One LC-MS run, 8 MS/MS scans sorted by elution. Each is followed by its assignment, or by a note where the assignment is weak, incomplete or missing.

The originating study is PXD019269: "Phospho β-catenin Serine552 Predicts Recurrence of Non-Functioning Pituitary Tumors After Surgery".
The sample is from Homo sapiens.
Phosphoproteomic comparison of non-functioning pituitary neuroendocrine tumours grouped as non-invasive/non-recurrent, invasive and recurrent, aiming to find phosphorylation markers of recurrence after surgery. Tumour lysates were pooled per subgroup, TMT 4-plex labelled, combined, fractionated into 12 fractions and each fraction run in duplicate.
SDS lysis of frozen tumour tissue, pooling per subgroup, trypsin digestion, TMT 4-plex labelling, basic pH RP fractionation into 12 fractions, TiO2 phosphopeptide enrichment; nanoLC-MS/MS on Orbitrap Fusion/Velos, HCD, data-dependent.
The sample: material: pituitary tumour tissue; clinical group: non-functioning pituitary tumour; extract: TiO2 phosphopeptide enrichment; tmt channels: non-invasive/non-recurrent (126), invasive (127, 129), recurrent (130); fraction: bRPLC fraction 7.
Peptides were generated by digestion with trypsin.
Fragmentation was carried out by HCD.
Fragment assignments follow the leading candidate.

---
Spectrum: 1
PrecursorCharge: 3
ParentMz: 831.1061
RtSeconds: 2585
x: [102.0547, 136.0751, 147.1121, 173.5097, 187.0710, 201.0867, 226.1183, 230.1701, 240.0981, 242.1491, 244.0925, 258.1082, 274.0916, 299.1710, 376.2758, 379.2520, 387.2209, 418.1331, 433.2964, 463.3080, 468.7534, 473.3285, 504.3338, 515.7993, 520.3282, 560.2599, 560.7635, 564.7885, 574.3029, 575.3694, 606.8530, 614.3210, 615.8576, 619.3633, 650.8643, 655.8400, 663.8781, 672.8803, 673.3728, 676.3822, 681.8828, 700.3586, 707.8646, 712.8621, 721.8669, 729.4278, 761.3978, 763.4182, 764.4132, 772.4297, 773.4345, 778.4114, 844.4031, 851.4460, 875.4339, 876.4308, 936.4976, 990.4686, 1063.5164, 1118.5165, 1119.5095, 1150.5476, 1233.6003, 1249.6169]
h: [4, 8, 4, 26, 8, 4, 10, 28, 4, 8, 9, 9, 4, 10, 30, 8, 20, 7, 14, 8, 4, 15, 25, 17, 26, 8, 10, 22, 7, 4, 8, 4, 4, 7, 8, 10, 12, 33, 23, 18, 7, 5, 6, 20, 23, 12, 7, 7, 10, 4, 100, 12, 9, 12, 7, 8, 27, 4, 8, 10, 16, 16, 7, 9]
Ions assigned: 376.2758 y1 +K(tmt), 433.2964 y2 +G, 504.3338 y3 +A, 619.3633 y4 +D, 676.3822 y5 +G, 773.4345 y6 +P, 387.2209 y6^2, 936.4976 y7 +Y, 468.7534 y7^2, 564.7885 b6^2, 614.3210 b7^2 +V, 721.8669 b9^2 +TN, 778.4114 b10^2 +I, 673.3728 y11-18^2, 379.2520 b3-98^2, 515.7993 b6-98^2, 615.8576 b8-98^2, 655.8400 b8-18^2, 672.8803 b9-98^2, 712.8621 b9-18^2, 729.4278 b10-98^2, 187.0710 internal DA, 244.0925 internal GDA, 136.0751 Y immonium, 230.1701 tag ion
Putative IDs:
1) (tmt)-K(tmt)TS(ph)ASDVTNIYPGDAGK(tmt) [75%]
2) (tmt)-K(tmt)T(ph)SASDVTNIYPGDAGK(tmt) [15%]
3) (tmt)-K(tmt)TSAS(ph)DVTNIYPGDAGK(tmt) [10%]
Species: Homo sapiens

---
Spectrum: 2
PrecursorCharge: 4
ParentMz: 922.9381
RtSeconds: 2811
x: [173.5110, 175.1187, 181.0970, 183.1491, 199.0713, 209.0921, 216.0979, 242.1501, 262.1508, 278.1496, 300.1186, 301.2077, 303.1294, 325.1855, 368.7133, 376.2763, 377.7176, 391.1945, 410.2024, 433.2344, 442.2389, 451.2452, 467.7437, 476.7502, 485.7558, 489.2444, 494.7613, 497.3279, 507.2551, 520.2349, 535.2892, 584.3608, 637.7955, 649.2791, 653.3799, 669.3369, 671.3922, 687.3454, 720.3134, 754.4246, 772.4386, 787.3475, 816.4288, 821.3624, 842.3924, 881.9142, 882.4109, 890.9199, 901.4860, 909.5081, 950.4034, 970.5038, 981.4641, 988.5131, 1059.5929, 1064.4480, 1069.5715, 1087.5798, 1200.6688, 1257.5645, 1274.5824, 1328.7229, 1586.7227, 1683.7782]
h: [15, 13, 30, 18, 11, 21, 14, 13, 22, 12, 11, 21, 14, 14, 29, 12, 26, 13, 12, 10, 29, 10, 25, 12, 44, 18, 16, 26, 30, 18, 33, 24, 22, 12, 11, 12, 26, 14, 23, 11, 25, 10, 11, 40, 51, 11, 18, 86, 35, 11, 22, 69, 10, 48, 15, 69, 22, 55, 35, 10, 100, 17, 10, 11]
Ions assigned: 175.1187 y1 +R, 262.1508 y2 +S, 391.1945 y3 +E, 520.2349 y4 +E, 649.2791 y5 +E, 720.3134 y6 +A, 821.3624 y7 +T, 950.4034 y8 +E, 1064.4480 y9 +N, 1274.5824 y11 +PL, 637.7955 y11^2, 1586.7227 y14 +PSQ, 1683.7782 y15 +P, 842.3924 y15^2, 890.9199 y16^2 +P, 301.2077 b1 +(tmt)-A, 497.3279 b3 +PV, 584.3608 b4 +S, 671.3922 b5 +S, 772.4386 b6 +T, 901.4860 b7 +E, 988.5131 b8 +S, 1087.5798 b9 +V, 1200.6688 b10 +I, 1328.7229 b11 +Q, 1257.5645 y11-17, 881.9142 y16-18^2, 882.4109 y16-17^2, 981.4641 y18-17^2, 653.3799 b5-18, 754.4246 b6-18, 970.5038 b8-18, 1069.5715 b9-18, 1059.5929 a9, 216.0979 internal QS, 242.1501 internal IQ, 325.1855 internal PLN, 410.2024 internal PPSQ, 507.2551 internal PPPSQ
Putative IDs:
1) (tmt)-APVSSTESVIQSNT(ph)PTPPPSQPLNETAEEESR [60%]
2) (tmt)-APVSSTESVIQSNTPT(ph)PPPSQPLNETAEEESR [25%]
3) (tmt)-APVSSTESVIQS(ph)NTPTPPPSQPLNETAEEESR [15%]
Species: Homo sapiens

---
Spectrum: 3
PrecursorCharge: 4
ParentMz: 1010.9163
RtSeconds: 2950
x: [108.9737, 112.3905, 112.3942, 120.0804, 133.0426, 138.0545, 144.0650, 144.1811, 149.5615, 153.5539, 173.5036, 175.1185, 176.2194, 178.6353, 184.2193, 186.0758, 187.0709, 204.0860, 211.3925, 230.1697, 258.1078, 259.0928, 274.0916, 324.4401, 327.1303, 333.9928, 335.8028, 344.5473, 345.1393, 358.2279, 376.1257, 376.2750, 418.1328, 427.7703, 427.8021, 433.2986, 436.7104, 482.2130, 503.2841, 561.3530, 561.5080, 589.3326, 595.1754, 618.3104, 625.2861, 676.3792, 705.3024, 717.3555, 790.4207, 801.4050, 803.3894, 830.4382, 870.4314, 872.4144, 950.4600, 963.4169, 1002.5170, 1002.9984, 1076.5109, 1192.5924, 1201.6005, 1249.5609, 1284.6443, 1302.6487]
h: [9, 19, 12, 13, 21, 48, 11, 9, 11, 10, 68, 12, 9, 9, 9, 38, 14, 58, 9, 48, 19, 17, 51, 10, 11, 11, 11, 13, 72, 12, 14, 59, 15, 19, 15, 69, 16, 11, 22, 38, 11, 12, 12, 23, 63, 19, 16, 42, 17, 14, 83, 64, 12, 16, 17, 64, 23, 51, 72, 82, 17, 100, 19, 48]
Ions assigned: 376.2750 y1 +K(tmt), 433.2986 y2 +G, 561.3530 y3 +Q, 676.3792 y4 +D, 790.4207 y5 +N, 950.4600 y6 +C(cam), 1249.5609 y9 +PSD, 625.2861 y9^2, 705.3024 y10^2 +C(cam), 503.2841 b2 +(tmt)-C(cam)I, 618.3104 b3 +D, 803.3894 b5 +GQ, 963.4169 b6 +C(cam), 1076.5109 b7 +I, 376.1257 internal C(cam)SQ, 120.0804 F immonium, 133.0426 C(cam) immonium, 230.1697 tag ion
Putative IDs:
1) (tmt)-C(cam)IDGQC(cam)IC(cam)DDGFTGEDC(cam)SQLAC(cam)PSDC(cam)NDQGK(tmt) [90%]
Bonds covered: 13 of 30; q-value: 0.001; Species: Homo sapiens

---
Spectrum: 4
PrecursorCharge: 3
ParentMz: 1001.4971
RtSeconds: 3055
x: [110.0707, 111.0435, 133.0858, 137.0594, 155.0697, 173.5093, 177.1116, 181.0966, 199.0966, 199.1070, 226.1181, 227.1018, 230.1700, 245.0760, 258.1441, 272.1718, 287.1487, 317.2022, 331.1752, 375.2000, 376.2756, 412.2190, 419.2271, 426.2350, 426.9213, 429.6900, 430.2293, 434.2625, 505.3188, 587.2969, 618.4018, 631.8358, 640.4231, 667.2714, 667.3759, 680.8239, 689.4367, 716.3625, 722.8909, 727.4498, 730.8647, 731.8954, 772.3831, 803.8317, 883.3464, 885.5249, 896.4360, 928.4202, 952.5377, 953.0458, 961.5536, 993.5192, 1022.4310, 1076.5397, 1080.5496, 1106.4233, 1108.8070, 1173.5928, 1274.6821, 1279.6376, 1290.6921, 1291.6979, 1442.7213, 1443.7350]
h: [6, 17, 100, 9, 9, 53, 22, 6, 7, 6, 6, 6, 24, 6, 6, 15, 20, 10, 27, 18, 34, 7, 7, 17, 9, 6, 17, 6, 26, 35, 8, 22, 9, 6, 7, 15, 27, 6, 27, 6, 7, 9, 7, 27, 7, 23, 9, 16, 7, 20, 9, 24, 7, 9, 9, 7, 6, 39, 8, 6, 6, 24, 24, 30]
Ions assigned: 272.1718 y2 +PR, 1076.5397 y9, 1173.5928 y10 +P, 587.2969 y10^2, 1442.7213 y13 +PTA, 772.3831 y14^2 +T, 317.2022 b1 +(tmt)-S, 640.4231 b4 +PLL, 727.4498 b5 +S, 885.5249 b7 +AS, 680.8239 b11^2, 631.8358 b11-98^2, 731.8954 b13-98^2, 412.2190 internal NVTP, 110.0707 H immonium, 230.1700 tag ion, 1443.7350 y13 iso1
Putative IDs:
1) (tmt)-SPLLSASHS(ph)GNVTPTAPPYLQESSPR [75%]
2) (tmt)-SPLLSAS(ph)HSGNVTPTAPPYLQESSPR [10%]
Species: Homo sapiens

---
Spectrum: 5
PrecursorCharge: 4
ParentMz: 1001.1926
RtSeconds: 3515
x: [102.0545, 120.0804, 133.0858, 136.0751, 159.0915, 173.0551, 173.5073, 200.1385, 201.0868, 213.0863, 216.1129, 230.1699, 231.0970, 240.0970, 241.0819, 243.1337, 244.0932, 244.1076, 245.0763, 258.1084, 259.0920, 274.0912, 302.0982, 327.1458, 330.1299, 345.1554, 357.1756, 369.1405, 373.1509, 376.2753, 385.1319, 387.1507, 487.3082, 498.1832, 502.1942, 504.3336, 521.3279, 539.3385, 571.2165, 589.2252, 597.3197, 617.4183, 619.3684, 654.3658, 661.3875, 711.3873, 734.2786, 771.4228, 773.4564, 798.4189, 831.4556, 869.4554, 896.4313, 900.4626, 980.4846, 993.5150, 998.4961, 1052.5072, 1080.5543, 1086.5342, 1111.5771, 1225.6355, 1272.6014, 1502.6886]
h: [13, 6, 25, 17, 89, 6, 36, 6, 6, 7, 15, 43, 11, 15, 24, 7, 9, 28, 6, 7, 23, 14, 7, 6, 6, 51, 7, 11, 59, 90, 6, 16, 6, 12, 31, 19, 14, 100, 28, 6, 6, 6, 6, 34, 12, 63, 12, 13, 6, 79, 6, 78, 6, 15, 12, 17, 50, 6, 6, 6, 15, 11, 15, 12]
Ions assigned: 376.2753 y1 +K(tmt), 539.3385 y2 +Y, 654.3658 y3 +D, 711.3873 y4 +G, 798.4189 y5 +S, 869.4554 y6 +A, 998.4961 y7 +E, 1111.5771 y8 +L, 1225.6355 y9 +N, 373.1509 b3 +(ac)-SGW, 502.1942 b4 +E, 589.2252 b5 +S, 1272.6014 b8 +YYK(tmt), 1502.6886 b10 +TE, 521.3279 y2-18, 980.4846 y7-18, 571.2165 b5-18, 734.2786 b6-18, 102.0545 a1, 345.1554 a3, 173.0551 internal GD, 201.0868 internal EA, 213.0863 internal TE-18, 216.1129 internal GW-28, 231.0970 internal TE, 240.0970 internal EQ-18, 241.0819 internal EE-18, 243.1337 internal LE, 244.0932 internal EN, 244.1076 internal GW, 245.0763 internal DE, 258.1084 internal EQ, 259.0920 internal EE, 302.0982 internal EGD, 330.1299 internal EEA, 357.1756 internal ENL, 369.1405 internal EEQ-18, 387.1507 internal EEQ, 771.4228 internal SYYK(tmt), 136.0751 Y immonium, 159.0915 W immonium, 230.1699 tag ion
Putative IDs:
1) (ac)-SGWESYYK(tmt)TEGDEEAEEEQEENLEASGDYK(tmt) [90%]
Bonds covered: 14 of 29; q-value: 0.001; Species: Homo sapiens

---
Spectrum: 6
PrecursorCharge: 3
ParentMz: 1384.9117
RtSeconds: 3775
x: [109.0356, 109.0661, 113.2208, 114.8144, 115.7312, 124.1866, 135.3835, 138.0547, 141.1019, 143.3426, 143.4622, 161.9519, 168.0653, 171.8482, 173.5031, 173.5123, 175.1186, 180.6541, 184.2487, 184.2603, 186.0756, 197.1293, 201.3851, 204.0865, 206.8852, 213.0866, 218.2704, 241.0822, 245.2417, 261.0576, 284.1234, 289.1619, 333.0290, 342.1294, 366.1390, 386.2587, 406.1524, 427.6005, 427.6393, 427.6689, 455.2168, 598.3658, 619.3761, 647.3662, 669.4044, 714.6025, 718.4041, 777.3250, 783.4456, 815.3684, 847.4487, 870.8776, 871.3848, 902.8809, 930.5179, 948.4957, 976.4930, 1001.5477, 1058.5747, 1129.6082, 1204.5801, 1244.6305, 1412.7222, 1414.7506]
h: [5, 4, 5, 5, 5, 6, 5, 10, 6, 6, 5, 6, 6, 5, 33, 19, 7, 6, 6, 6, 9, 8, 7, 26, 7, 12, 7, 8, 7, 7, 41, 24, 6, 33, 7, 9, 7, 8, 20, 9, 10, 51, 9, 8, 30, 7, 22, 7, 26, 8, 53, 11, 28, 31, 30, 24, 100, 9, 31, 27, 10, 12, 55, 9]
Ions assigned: 175.1186 y1 +R, 289.1619 y2 +N, 598.3658 y5 +PVI, 669.4044 y6 +A, 783.4456 y7 +N, 930.5179 y8 +F, 1001.5477 y9 +A, 1058.5747 y10 +G, 1129.6082 y11 +A, 1244.6305 y12 +D, 1412.7222 y14 +PA, 386.2587 b2 +(tmt)-GV, 647.3662 b4 +NF, 718.4041 b5 +A, 847.4487 b6 +E, 976.4930 b7 +E, 1204.5801 b9 +PM, 619.3761 a4, 948.4957 a7, 197.1293 internal PV, 284.1234 internal PAD
Putative IDs:
1) (tmt)-GVNFAEEPMQS(ph)DS(ph)EDGEEEEAAPADAGAFNAPVINR [90%]
Bonds covered: 17 of 35; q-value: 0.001; Species: Homo sapiens

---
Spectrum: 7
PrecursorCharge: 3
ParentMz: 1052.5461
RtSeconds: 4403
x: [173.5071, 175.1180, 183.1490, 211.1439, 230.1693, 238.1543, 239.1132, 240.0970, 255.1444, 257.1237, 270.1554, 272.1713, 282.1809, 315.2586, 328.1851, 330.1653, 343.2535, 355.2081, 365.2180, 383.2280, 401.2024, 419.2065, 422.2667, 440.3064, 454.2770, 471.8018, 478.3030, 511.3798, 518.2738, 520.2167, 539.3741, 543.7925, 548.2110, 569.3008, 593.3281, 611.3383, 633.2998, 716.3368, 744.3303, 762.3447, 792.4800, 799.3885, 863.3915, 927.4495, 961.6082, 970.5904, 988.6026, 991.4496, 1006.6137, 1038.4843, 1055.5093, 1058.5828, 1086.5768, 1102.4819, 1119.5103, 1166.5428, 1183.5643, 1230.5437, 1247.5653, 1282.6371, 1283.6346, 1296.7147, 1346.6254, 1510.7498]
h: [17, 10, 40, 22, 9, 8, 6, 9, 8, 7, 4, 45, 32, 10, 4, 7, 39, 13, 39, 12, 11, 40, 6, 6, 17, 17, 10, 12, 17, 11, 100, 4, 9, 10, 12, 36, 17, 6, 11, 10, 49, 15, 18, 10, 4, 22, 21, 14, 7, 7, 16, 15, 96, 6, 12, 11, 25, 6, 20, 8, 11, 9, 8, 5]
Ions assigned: 175.1180 y1 +R, 272.1713 y2 +P, 419.2065 y3 +M(ox), 518.2738 y4 +V, 633.2998 y5 +D, 762.3447 y6 +E, 863.3915 y7 +T, 991.4496 y8 +Q, 1119.5103 y9 +Q, 1247.5653 y10 +Q, 1346.6254 y11 +V, 343.2535 b1 +(tmt)-I, 440.3064 b2 +P, 539.3741 b3 +V, 1086.5768 b8, 1296.7147 b10 +PI, 255.1444 y2-17, 355.2081 y3-64, 454.2770 y4-64, 569.3008 y5-64, 744.3303 y6-18, 799.3885 y7-64, 927.4495 y8-64, 1055.5093 y9-64, 1102.4819 y9-17, 1183.5643 y10-64, 1230.5437 y10-17, 1282.6371 y11-64, 1510.7498 y13-64, 792.4800 b6-98, 988.6026 b8-98, 315.2586 a1, 511.3798 a3, 1058.5828 a8, 183.1490 internal PI-28, 211.1439 internal PI, 257.1237 internal QQ, 282.1809 internal PIA, 328.1851 internal DLV, 330.1653 internal TID, 383.2280 internal PIAT, 401.2024 internal ATID, 478.3030 internal PVPIA, 548.2110 internal PVPSS(ph), 611.3383 internal PIATID, 230.1693 tag ion, 1283.6346 y11-64 iso1
Putative IDs:
1) (tmt)-IPVPSS(ph)PVPIATIDLVQQQTEDVM(ox)PR [65%]
2) (tmt)-IPVPS(ph)SPVPIATIDLVQQQTEDVM(ox)PR [30%]
Species: Homo sapiens

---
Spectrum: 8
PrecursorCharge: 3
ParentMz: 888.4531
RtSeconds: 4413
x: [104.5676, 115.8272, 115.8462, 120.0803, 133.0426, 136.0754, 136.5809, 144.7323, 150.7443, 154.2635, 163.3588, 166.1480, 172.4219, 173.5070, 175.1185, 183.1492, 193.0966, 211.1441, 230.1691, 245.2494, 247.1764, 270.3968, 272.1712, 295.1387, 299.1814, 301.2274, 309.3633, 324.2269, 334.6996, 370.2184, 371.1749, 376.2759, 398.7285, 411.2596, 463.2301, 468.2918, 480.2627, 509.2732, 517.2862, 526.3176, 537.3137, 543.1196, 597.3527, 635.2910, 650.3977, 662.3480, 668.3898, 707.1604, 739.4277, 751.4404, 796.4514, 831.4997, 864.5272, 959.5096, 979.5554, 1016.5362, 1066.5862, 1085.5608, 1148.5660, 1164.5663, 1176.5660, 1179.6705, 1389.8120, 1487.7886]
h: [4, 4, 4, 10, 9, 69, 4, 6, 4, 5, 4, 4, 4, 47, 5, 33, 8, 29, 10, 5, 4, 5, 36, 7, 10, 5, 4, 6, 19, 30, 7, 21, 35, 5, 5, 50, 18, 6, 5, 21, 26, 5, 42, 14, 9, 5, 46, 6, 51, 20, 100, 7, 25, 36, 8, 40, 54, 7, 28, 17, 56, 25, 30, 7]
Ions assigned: 175.1185 y1 +R, 272.1712 y2 +P, 468.2918 y4 +PV, 635.2910 y5 +S(ph), 1164.5663 y10, 1487.7886 y13 +PLL, 526.3176 b4, 597.3527 b5 +A, 668.3898 b6 +A, 739.4277 b7 +A, 796.4514 b8 +G, 959.5096 b9 +Y, 1016.5362 b10 +G, 1176.5660 b11 +C(cam), 537.3137 y5-98, 650.3977 y6-98, 751.4404 y7-98, 864.5272 y8-98, 979.5554 y9-98, 1066.5862 y10-98, 1179.6705 y11-98, 1389.8120 y13-98, 1148.5660 a11, 183.1492 internal PL-28, 211.1441 internal PL, 324.2269 internal PLL, 371.1749 internal C(cam)PL, 411.2596 internal PLLS, 133.0426 C(cam) immonium, 136.0754 Y immonium, 230.1691 tag ion
Putative IDs:
1) (tmt)-GPAAAAAGYGC(cam)PLLSDLTLS(ph)PVPR [99%]
Bonds covered: 13 of 23; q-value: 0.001; Species: Homo sapiens